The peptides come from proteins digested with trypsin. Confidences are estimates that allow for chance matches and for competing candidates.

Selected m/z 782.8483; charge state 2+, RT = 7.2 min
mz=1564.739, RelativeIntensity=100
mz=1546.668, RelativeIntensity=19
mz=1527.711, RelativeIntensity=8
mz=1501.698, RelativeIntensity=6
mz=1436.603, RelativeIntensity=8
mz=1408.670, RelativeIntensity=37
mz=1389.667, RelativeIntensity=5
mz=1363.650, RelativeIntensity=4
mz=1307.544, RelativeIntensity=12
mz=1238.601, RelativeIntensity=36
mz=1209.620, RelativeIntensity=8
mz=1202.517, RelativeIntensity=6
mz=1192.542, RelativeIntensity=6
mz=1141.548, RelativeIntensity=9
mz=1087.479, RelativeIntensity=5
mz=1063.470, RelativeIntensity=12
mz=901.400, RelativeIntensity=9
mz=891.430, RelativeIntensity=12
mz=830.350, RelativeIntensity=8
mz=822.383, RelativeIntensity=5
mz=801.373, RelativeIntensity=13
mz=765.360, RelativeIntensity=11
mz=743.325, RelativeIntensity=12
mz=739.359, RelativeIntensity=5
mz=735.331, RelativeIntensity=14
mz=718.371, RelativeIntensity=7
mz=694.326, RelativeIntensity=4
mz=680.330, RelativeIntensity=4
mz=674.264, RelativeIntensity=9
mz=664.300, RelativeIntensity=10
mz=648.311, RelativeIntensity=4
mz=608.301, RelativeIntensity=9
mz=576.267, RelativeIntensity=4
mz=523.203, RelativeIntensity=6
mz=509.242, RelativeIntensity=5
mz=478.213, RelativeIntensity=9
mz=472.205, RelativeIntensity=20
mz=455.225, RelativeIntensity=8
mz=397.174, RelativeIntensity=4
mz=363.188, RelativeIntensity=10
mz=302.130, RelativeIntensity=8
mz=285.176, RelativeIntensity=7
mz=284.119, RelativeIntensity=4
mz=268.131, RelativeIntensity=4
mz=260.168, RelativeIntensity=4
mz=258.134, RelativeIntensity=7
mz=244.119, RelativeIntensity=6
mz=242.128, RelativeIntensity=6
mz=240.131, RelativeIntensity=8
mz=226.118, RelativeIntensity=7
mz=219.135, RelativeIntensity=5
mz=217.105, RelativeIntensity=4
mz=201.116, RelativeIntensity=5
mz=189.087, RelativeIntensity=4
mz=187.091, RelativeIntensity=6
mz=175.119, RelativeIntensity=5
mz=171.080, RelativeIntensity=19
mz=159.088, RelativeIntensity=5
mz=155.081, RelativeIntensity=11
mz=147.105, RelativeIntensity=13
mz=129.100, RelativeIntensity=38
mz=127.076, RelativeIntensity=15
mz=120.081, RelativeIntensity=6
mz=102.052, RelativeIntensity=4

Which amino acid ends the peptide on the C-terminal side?
It is lysine (K).

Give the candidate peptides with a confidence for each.
KEDEGDGVAWDSEK
P(correct): 90%

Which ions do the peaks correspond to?
240.13 -> b2-H2O | 363.19 -> y3 | 478.21 -> y4 | 664.30 -> y5 | 674.26 -> b6 | 735.33 -> y6 | 830.35 -> b8 | 891.43 -> y8 | 901.40 -> b9 | 1063.47 -> y10 | 1087.48 -> b10 | 1202.52 -> b11 | 1307.54 -> y12 | 1436.60 -> y13

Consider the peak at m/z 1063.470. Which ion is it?
Ion y10 is the peak at m/z 1063.470: the last 10 residues (GDGVAWDSEK), charge 1+.

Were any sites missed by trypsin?
Cleavage did not occur after K1; the total is 1.

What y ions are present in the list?
y3, y4, y5, y6, y8, y10, y12 and y13.